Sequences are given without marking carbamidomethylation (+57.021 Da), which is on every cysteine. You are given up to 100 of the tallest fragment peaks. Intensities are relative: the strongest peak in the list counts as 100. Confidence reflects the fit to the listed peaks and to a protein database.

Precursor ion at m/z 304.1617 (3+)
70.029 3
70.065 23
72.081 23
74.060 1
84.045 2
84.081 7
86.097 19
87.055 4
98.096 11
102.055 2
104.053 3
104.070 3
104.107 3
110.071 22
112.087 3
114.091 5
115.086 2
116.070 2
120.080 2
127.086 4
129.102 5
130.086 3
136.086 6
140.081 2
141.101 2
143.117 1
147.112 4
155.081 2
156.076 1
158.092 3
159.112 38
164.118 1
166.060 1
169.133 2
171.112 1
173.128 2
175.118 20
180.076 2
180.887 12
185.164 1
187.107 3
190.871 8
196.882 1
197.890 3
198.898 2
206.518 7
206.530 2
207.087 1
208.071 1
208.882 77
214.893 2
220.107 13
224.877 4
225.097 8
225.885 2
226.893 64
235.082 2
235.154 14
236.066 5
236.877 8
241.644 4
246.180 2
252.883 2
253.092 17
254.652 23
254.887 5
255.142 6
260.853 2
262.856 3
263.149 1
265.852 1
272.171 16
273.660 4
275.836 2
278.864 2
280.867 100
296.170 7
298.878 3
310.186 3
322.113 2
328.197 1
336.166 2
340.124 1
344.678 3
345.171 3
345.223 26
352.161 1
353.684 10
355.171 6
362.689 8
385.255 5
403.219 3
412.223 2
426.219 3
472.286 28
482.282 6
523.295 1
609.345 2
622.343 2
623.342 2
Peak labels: Imm-P at 70.065, Imm-V at 72.081, Imm-L/I at 86.097, Imm-H at 110.071, Imm-R-NH3 at 112.087, y1-NH3+ at 158.092, a2+ at 159.112, y1+ at 175.118, b2+ at 187.107, y2-NH3+ at 255.142, y2+ at 272.171, y5-H2O++ at 296.170, DHS-H2O internal at 322.113, DHS internal at 340.124, VDH internal at 352.161, y6-H2O++ at 353.684, y6++ at 362.689, y3+ at 385.255, y7-H2O++ at 403.219, y7++ at 412.223, y4+ at 472.286, y5+ at 609.345
Sequence: SVDHSIPR
Confidence: 99%
Modifications: none | Precursor error: -3.9 ppm | Explained intensity: 31% | Backbone bonds with an ion: 7 of 7 | Source protein: Supervillin (Svil, Q8K4L3) | Protein positions: 1270-1277 | Measured neutral mass: 909.463 Da | Order taken from the database: none

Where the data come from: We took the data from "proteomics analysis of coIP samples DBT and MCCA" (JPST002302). Derived from Mus musculus. Sample conditions: genotype: wild type; treatment: anti-MCCA antibody pull-down. Digestion enzyme: trypsin. Mass spectrometer: Q Exactive. Fragmentation method: HCD.